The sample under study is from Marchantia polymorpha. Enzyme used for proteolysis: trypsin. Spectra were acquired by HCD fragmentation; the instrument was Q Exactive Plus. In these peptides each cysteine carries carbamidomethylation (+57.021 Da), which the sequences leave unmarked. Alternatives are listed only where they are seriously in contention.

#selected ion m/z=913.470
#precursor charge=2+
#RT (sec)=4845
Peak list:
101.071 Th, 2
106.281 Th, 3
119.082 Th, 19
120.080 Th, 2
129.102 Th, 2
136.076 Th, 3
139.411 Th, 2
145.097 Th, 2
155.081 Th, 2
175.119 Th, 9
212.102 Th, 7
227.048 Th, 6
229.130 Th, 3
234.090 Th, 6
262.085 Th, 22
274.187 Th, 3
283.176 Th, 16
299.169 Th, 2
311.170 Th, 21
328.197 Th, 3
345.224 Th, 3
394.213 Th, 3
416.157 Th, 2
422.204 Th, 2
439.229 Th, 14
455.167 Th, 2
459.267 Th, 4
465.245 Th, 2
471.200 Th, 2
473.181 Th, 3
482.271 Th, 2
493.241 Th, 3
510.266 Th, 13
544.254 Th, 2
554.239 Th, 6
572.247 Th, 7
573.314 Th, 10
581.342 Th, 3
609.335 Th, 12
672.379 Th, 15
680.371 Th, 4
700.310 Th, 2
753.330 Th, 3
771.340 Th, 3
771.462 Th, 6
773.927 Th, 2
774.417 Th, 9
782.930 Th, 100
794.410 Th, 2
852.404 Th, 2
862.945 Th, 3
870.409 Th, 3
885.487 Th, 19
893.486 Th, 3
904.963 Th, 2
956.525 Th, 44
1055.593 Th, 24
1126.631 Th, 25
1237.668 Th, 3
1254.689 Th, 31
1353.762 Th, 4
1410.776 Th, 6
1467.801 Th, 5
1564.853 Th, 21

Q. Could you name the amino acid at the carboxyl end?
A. It is arginine (R).

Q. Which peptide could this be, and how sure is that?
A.
1. TCPGGVQAVANVVNNAVR: 99%

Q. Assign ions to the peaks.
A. [(175.119, "y1 +R"), (274.187, "y2 +V"), (345.224, "y3 +A"), (459.267, "y4 +N"), (573.314, "y5 +N"), (672.379, "y6 +V"), (885.487, "y8 +NV"), (956.525, "y9 +A"), (1055.593, "y10 +V"), (1126.631, "y11 +A"), (1254.689, "y12 +Q"), (1353.762, "y13 +V"), (1410.776, "y14 +G"), (1467.801, "y15 +G"), (1564.853, "y16 +P"), (782.930, "y16++"), (862.945, "y17++ +C"), (262.085, "b2 +TC"), (416.157, "b4 +PG"), (473.181, "b5 +G"), (572.247, "b6 +V"), (700.310, "b7 +Q"), (771.340, "b8 +A"), (870.409, "b9 +V"), (328.197, "y3-NH3"), (1237.668, "y12-NH3"), (774.417, "y16-NH3++"), (455.167, "b5-H2O"), (554.239, "b6-H2O"), (753.330, "b8-H2O"), (852.404, "b9-H2O"), (234.090, "a2"), (544.254, "a6"), (904.963, "precursor-NH3++"), (155.081, "int. PG"), (212.102, "int. PGG"), (299.169, "int. VQA"), (311.170, "int. PGGV"), (439.229, "int. PGGVQ"), (510.266, "int. PGGVQA"), (101.071, "Imm-Q")]

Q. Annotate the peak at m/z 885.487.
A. That's y8 at m/z 885.487, in other words the last 8 residues (NVVNNAVR), charge 1+.

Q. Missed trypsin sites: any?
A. No missed cleavages.

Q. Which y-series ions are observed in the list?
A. y1, y2, y3, y4, y5, y6, y8, y9, y10, y11, y12, y13, y14, y15, y16 and y17.